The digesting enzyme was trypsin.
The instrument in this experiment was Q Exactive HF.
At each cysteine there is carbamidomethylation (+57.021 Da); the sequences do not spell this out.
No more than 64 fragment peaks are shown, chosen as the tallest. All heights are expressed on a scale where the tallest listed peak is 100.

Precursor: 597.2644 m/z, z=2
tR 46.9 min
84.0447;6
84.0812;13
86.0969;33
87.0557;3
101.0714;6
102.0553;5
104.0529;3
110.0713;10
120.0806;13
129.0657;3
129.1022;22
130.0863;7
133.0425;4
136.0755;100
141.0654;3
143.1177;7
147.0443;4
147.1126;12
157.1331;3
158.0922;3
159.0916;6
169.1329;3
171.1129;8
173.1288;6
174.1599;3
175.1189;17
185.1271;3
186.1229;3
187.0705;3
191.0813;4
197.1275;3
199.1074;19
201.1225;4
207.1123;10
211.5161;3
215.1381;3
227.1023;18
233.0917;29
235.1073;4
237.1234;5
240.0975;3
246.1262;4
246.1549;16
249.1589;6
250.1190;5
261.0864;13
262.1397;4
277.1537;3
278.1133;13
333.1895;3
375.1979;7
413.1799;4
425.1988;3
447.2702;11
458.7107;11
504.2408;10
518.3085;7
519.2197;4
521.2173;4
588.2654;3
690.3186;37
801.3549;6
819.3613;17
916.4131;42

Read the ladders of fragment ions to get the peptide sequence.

The neutral mass is 1192.514 Da for the 2+ precursor at m/z 597.2644.

y ions: C-terminus first, starting mass water plus a proton (19.018):
y1 175.1189: +156.1011 = R
y2 246.1549: +71.0360 = A
y3 375.1979: +129.0430 = E
y4 504.2408: +129.0429 = E
y5 690.3186: +186.0778 = W
y6 819.3613: +129.0427 = E
y7 916.4131: +97.0518 = P
From the last y ion to the whole peptide (MH+): 277.11 = possibly N + Y (order not shown)

What the steps support is (277.11 Da)PEWEEAR; they leave the rest open.

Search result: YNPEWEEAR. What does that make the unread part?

277.11 Da is YN, whose residues add up to 277.106.
Its calculated mass is 1192.515 Da, and the precursor gives 1192.514.

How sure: 99%
Explained peaks: 84.0447 immonium E-H2O, 87.0557 immonium N, 102.0553 immonium E, 136.0755 immonium Y, 158.0922 y1-NH3+, 159.0916 immonium W, 175.1189 y1+, 199.1074 internal-PE-CO, 227.1023 internal-PE, 246.1549 y2+, 250.1190 a2+, 261.0864 b2-NH3+, 278.1133 b2+, 375.1979 y3+, 413.1799 internal-PEW, 458.7107 y7++, 504.2408 y4+, 690.3186 y5+, 801.3549 y6-H2O+, 819.3613 y6+, 916.4131 y7+